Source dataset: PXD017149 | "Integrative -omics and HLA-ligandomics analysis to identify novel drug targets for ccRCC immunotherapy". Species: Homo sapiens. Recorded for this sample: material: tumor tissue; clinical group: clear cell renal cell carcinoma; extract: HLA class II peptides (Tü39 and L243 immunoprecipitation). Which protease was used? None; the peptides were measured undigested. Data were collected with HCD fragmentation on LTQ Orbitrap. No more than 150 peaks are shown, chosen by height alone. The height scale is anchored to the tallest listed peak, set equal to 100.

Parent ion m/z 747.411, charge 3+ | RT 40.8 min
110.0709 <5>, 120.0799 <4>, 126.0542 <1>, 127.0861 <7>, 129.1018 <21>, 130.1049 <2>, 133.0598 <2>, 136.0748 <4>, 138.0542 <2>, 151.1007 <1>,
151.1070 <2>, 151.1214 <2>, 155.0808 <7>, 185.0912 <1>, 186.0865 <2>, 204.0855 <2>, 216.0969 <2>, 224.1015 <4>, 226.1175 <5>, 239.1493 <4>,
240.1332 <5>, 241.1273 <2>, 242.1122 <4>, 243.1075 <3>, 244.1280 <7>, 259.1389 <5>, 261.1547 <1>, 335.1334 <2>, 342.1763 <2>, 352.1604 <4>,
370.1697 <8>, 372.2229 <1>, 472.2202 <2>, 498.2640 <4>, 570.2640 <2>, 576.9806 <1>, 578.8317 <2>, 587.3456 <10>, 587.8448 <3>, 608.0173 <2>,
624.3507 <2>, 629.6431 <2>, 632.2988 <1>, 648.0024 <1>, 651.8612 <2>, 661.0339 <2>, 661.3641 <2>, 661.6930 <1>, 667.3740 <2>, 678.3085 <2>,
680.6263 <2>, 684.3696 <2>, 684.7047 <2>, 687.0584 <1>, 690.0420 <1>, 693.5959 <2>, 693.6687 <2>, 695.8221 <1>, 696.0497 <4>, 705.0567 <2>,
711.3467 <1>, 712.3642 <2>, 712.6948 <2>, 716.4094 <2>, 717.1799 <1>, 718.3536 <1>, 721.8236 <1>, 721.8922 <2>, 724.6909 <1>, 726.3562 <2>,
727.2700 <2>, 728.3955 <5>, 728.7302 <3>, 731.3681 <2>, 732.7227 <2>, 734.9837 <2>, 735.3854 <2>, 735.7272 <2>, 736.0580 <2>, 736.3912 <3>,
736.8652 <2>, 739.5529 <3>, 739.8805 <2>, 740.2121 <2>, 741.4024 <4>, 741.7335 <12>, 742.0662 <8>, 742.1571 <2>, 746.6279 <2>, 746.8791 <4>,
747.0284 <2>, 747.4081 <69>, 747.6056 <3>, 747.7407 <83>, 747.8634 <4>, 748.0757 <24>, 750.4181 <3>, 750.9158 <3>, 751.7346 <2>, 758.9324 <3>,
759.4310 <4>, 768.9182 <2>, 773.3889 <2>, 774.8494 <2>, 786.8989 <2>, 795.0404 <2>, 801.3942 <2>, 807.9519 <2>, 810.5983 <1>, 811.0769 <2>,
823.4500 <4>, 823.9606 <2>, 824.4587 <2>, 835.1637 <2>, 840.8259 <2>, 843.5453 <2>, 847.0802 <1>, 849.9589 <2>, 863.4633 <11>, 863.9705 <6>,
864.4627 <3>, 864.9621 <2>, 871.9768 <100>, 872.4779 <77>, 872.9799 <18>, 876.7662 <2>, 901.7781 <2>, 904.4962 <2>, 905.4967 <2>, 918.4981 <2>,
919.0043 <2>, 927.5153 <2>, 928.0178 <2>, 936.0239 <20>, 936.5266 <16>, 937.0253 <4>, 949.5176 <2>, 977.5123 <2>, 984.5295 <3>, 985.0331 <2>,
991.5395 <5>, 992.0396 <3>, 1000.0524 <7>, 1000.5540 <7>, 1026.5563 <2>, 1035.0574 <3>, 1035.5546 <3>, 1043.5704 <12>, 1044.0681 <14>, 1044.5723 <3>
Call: GPSQKPETIELRTFQRKPQ
Certainty: 99%
Not ruled out: none close
Chemical formula: C98H162N30O30; Theoretical neutral mass: 2239.2073 Da; Cleavages seen: 12 of 18; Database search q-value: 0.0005; From protein: Thrombospondin-4 (THBS4, P35443); Order not shown by the fragments: T8-I9, L11-R12, T13-R16, P18-Q19
Assigned peaks:
- imm(F), 120.0799
- a2, 127.0861
- b2, 155.0808
- internal PS, 185.0912
- internal SQ, 216.0969
- b3-H2O, 224.1015
- y2-H2O, 226.1175
- b3, 242.1122
- y2, 244.1280
- a4, 342.1763
- b4-H2O, 352.1604
- b4, 370.1697
- y3, 372.2229
- b5, 498.2640
- y9-NH3++, 578.8317
- y9++, 587.3456
- y9++ iso1, 587.8448
- y10++, 651.8612
- y17+++, 696.0497
- y18+++, 728.3955
- y18+++ iso1, 728.7302
- precursor-H2O+++, 741.4024
- precursor-NH3+++, 741.7335
- precursor-NH3+++ iso1, 742.0662
- precursor+++, 747.4081
- precursor+++ iso1, 747.7407
- precursor+++ iso2, 748.0757
- y12-NH3++, 750.4181
- y12-NH3++ iso1, 750.9158
- y12++, 758.9324
- y12++ iso1, 759.4310
- y13++, 823.4500
- y14-NH3++, 863.4633
- y14-NH3++ iso1, 863.9705
- y14++, 871.9768
- y14++ iso1, 872.4779
- y14++ iso2, 872.9799
- y7, 904.4962
- y15-NH3++, 927.5153
- y15-NH3++ iso1, 928.0178
- y15++, 936.0239
- y15++ iso1, 936.5266
- y15++ iso2, 937.0253
- y16-NH3++, 991.5395
- y16-NH3++ iso1, 992.0396
- y16++, 1000.0524
- y16++ iso1, 1000.5540
- y17-NH3++, 1035.0574
- y17-NH3++ iso1, 1035.5546
- y17++, 1043.5704
- y17++ iso1, 1044.0681
- y17++ iso2, 1044.5723